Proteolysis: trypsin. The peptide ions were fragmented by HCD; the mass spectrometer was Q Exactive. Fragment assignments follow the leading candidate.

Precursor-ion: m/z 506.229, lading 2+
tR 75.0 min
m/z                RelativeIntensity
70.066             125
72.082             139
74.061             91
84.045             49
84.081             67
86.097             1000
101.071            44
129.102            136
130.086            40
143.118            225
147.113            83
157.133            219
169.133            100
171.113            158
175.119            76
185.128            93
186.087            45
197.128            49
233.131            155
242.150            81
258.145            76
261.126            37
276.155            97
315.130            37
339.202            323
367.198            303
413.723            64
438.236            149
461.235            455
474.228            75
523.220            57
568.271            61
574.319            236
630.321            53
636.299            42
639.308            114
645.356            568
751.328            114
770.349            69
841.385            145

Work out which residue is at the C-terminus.
Lysine, symbol K.

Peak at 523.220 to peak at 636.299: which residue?
Gap: 113.079 | Match: leucine or isoleucine (L/I) | Residue mass: 113.084

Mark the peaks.
y1+ +K at 147.11, y2+ +E at 276.16, y4+ +SC(+57.02) at 523.22, y5+ +L at 636.30, y6+ +D at 751.33, b2+ +M(+15.99)L at 261.13, y1-H2O+ at 129.10, y1-NH3+ at 130.09, y2-H2O+ at 258.15, b2-CH4SO+ at 197.13, a2+ at 233.13, precursor-CH4SO++ at 474.23, imm(E-H2O) at 84.05, imm(K-NH3) at 84.08, imm(L/I) at 86.10

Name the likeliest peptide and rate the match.
M(+15.99)LDLSC(+57.02)EK [0.99]

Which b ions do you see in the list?
b2.

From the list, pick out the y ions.
y1, y2, y4, y5 and y6.